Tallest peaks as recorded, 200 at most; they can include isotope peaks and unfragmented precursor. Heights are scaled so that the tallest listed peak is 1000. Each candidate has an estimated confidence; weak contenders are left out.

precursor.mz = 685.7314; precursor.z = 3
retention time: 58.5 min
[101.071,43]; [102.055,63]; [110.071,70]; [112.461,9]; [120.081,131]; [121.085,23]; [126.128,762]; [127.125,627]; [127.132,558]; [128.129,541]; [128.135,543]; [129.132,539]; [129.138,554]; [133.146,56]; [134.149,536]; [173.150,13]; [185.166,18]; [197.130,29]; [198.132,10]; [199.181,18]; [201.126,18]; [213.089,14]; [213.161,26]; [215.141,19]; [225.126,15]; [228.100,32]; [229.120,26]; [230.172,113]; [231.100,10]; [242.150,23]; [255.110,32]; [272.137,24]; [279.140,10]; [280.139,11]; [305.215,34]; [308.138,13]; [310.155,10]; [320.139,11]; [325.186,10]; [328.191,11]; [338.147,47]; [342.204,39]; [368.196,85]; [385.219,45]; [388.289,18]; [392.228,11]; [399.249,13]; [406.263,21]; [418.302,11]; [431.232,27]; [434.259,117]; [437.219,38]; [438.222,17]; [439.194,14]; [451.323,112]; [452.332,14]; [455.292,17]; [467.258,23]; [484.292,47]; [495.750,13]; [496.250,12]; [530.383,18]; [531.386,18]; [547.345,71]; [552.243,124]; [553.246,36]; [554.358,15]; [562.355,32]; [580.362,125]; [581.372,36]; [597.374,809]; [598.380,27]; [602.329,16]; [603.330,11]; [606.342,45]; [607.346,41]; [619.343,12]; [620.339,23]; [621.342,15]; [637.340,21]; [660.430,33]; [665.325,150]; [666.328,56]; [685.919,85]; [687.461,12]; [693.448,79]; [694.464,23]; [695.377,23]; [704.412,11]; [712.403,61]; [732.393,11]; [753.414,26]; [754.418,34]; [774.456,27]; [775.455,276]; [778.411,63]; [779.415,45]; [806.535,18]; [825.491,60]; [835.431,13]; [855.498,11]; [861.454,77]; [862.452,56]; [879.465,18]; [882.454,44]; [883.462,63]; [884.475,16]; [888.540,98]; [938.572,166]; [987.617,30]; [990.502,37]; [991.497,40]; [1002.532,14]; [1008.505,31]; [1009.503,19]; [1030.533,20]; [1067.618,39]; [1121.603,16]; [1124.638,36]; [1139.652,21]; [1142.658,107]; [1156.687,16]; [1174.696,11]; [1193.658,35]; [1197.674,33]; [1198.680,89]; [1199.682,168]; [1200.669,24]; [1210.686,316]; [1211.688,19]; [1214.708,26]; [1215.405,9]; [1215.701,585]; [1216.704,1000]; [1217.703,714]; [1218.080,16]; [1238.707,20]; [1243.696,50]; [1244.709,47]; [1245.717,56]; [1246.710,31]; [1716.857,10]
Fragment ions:
101.071	Q immonium
102.055	E immonium
110.071	H immonium
126.128	reporter ion
127.125	reporter ion
127.132	reporter ion
128.129	reporter ion
128.135	reporter ion
129.132	reporter ion
129.138	reporter ion
133.146	reporter ion
134.149	reporter ion
305.215	tag ion
310.155	a3
320.139	b3-H2O
338.147	b3
431.232	b8-H2O(2+)
437.219	b4
438.222	b4+i
451.323	y1
495.750	b9-H2O(2+)
496.250	b9-H2O(2+)+i
552.243	b5
553.246	b5+i
562.355	y2-H2O
580.362	y2
665.325	b6
666.328	b6+i
693.448	y3
778.411	b7
779.415	b7+i
806.535	y4
861.454	b8-H2O
862.452	b8-H2O+i
879.465	b8
990.502	b9-H2O
1008.505	b9
1009.503	b9+i
1121.603	b10
Assignment: [+42.0106]-ASHVDLLTELQLLEK[+304.2071]
Estimated confidence: near certain, 99%
PTMs: acetylation on the N-terminus and a TMTpro tag on K15
Formula: C86[13C]7H156N20[15N]2O29
Calculated monoisotopic mass: 2054.1584 Da
Error: +6.8 ppm
Backbone bonds with an ion: 12 of 14
Neutral mass: 2054.172 Da
Residues the ladder does not order: A1-H3

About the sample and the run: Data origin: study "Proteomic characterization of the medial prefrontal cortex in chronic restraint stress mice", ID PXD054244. The sample is from Mus musculus. Recorded for this sample: material: medial prefrontal cortex. The protein sample was treated with trypsin for digestion. The spectra were recorded on Orbitrap Fusion Lumos.